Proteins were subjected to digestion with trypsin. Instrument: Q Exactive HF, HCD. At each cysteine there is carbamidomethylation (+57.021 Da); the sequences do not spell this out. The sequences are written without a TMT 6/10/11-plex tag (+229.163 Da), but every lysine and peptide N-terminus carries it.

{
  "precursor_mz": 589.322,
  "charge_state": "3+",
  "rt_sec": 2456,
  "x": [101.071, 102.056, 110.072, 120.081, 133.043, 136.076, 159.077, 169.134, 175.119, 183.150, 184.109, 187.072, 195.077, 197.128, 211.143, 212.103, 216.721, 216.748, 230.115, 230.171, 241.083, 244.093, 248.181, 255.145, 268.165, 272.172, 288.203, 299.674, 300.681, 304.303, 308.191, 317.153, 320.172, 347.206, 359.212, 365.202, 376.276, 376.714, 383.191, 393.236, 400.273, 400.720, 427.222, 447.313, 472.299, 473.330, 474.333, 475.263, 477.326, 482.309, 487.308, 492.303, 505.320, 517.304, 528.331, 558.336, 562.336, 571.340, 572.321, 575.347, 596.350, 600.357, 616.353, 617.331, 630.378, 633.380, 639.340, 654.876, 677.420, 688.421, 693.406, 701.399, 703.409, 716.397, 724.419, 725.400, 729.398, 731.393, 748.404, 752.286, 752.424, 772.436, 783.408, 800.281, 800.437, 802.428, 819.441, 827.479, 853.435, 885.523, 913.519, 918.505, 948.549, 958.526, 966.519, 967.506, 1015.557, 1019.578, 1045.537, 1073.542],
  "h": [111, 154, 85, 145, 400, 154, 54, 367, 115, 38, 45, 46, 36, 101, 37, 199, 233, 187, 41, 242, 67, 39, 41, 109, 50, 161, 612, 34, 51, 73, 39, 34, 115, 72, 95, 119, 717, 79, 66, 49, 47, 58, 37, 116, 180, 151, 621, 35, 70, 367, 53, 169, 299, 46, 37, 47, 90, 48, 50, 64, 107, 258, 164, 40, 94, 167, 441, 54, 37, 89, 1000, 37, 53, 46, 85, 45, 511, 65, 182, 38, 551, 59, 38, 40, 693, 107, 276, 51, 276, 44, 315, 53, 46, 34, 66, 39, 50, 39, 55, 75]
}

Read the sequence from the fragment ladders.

From precursor m/z 589.322 and charge 3+, the neutral mass comes to 1764.944 Da.

y ladder, starting at 19.018 for water plus a proton, read from the C-terminus:
y1 175.119: +156.101 = R
y2 272.172: +97.053 = P
y4 482.309: +210.137 = a gap that could be L/I + P
y5 596.350: +114.041 = N
y6 693.406: +97.056 = P
y7 853.435: +160.029 = C(+57.02)
y8 966.519: +113.084 = L/I
Gap from the last y ion to MH+: 799.43 = a gap (residues unknown)

The b series is read from the N-terminus and starts from a proton (1.007):
b1 359.212: +358.205 = E with the terminal +229.16
b2 472.299: +113.087 = L/I
b3 600.357: +128.058 = Q
b4 729.398: +129.041 = E
b5 800.437: +71.039 = A
b6 913.519: +113.082 = L/I
b7 1073.542: +160.023 = C(+57.02)

What the steps support is ELQEALCPN<210.137>PR; they leave the rest open. Leu and Ile weigh the same, so both are written L.

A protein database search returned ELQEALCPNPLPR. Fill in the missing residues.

The gap of 210.137 is PL, calculated 210.137.
Peptide mass: 1764.940 Da (calculated).

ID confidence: 0.99
Ion assignments:
101.071 → immonium Q
102.056 → immonium E
133.043 → immonium C(cam)
175.119 → y1
230.171 → intact tag
255.145 → y2-NH3
272.172 → y2
347.206 → y6 2+
359.212 → b1
427.222 → y7 2+
472.299 → b2
482.309 → y4
596.350 → y5
600.357 → b3
693.406 → y6
701.399 → a4
729.398 → b4
772.436 → a5
783.408 → b5-NH3
800.437 → b5
853.435 → y7
885.523 → a6
913.519 → b6
966.519 → y8
1073.542 → b7
Apparently also in the isolation window: YVM[Oxidation]LPVADQEK/3 at m/z 589.67, with y1 376.276, b2 492.303, y2 505.320, y3 633.380, b3 639.340, y4 748.404, b4 752.424, y5 819.441, y6 918.505, b6 948.549, y7 1015.557, b7 1019.578